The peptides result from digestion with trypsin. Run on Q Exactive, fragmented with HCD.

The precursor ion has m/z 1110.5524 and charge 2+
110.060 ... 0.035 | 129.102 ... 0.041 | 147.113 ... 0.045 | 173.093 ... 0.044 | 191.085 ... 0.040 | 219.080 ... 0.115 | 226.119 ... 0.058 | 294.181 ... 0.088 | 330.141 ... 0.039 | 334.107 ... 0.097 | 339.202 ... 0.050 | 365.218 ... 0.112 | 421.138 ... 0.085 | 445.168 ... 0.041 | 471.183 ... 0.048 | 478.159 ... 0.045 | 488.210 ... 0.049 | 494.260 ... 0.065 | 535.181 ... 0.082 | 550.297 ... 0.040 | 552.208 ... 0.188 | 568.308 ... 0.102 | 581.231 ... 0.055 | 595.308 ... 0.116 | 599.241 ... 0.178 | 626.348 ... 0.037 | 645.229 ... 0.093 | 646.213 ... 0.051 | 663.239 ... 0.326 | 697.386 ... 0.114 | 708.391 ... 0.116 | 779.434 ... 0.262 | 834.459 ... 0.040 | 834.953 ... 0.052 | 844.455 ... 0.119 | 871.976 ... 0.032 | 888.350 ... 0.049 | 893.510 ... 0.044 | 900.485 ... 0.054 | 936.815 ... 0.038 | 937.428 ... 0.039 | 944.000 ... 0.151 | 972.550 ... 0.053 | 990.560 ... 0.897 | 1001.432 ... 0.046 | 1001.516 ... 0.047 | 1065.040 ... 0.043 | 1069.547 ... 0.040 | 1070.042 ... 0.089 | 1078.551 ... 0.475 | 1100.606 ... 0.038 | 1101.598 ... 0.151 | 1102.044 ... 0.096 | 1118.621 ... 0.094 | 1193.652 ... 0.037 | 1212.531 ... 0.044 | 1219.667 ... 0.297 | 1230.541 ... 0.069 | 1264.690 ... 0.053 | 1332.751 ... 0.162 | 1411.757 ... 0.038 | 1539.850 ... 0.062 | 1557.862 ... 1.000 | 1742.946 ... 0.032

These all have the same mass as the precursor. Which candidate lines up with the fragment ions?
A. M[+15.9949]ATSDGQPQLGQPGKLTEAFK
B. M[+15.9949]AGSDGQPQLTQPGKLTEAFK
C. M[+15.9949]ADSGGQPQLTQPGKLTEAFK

The answer is C, M[+15.9949]ADSGGQPQLTQPGKLTEAFK. b and y ions matched: 12 for A, 23 for B and 27 for C.

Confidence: 0.99
Annotation:
  129.102 y(1)-18
  147.113 y(1)
  191.085 a(2)
  219.080 b(2)
  226.119 int. QP
  294.181 y(2)
  330.141 int. SGGQ
  334.107 b(3)
  339.202 int. PQL
  365.218 y(3)
  421.138 b(4)
  471.183 b(6)-64
  478.159 b(5)
  494.260 y(4)
  535.181 b(6)
  568.308 int. PQLTQ
  595.308 y(5)
  599.241 b(7)-64
  626.348 int. PGKLTE
  645.229 b(7)-18
  646.213 b(7)-17
  663.239 b(7)
  708.391 y(6)
  779.434 y(14)^2
  834.459 y(15)-18^2
  834.953 y(15)-17^2
  871.976 y(16)^2
  888.350 b(9)
  893.510 y(8)
  900.485 y(17)^2
  944.000 y(18)^2
  972.550 y(9)-18
  990.560 y(9)
  1001.432 b(10)
  1001.516 y(19)^2
  1078.551 precursor-64^2
  1100.606 y(10)-18
  1101.598 y(10)-17
  1102.044 precursor-17^2
  1118.621 y(10)
  1212.531 b(12)-18
  1219.667 y(11)
  1230.541 b(12)
  1332.751 y(12)
  1539.850 y(14)-18
  1557.862 y(14)
  1742.946 y(16)